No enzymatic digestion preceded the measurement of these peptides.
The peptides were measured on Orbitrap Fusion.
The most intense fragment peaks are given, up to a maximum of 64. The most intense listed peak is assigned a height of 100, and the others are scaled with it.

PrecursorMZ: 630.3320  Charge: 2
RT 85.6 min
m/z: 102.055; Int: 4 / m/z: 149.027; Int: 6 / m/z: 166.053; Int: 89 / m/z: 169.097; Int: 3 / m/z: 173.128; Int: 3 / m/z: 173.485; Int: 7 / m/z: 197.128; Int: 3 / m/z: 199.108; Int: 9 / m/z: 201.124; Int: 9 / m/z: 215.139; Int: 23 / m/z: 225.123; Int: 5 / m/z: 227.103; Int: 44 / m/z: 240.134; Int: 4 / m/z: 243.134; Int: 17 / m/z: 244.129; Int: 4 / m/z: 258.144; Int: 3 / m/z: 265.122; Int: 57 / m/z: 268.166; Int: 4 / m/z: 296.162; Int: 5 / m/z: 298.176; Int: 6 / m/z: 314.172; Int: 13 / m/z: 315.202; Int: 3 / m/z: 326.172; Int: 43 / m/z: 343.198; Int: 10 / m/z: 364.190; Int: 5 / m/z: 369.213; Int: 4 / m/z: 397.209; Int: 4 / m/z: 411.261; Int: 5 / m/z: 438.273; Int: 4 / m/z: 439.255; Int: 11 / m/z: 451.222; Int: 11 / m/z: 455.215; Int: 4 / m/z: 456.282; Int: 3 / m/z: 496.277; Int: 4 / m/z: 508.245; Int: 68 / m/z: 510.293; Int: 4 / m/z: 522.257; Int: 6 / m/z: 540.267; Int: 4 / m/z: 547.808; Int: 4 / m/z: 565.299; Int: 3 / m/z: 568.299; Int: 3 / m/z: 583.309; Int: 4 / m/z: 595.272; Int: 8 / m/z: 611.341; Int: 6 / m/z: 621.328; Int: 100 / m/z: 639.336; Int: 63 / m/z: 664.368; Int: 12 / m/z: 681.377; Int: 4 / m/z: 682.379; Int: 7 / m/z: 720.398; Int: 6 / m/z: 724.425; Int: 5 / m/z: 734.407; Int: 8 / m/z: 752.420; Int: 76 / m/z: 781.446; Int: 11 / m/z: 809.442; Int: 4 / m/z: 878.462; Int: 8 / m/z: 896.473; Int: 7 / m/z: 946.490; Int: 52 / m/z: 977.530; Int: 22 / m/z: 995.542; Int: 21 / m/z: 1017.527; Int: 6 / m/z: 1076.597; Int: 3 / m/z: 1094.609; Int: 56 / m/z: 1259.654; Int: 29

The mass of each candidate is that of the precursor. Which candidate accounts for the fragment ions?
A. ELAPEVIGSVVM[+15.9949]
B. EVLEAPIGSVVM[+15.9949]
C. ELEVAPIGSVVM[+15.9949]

ELAPEVIGSVVM[+15.9949], labeled A.

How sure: 0.99
Identified fragments: a1 at 102.06, y1 at 166.05, internal AP at 169.10, internal PE-CO at 199.11, y2-CH4SO at 201.12, a2 at 215.14, b2-H2O at 225.12, internal PE at 227.10, internal IGS-H2O at 240.13, b2 at 243.13, internal GSV at 244.13, internal IGS at 258.14, y2 at 265.12, b3-H2O at 296.16, b3 at 314.17, internal PEV at 326.17, internal GSVV at 343.20, y3 at 364.19, internal APEV at 397.21, internal PEVI at 439.26, y4 at 451.22, internal PEVIG at 496.28, y5 at 508.25, b5-H2O at 522.26, b5 at 540.27, internal PEVIGS at 583.31, a6 at 611.34, y6 at 621.33, b6 at 639.34, y7 at 720.40, a7 at 724.43, b7-H2O at 734.41, b7 at 752.42, a8 at 781.45, b8 at 809.44, b9-H2O at 878.46, b9 at 896.47, y9 at 946.49, b10-H2O at 977.53, b10 at 995.54, y10 at 1017.53, b11-H2O at 1076.60, b11 at 1094.61, precursor at 1259.65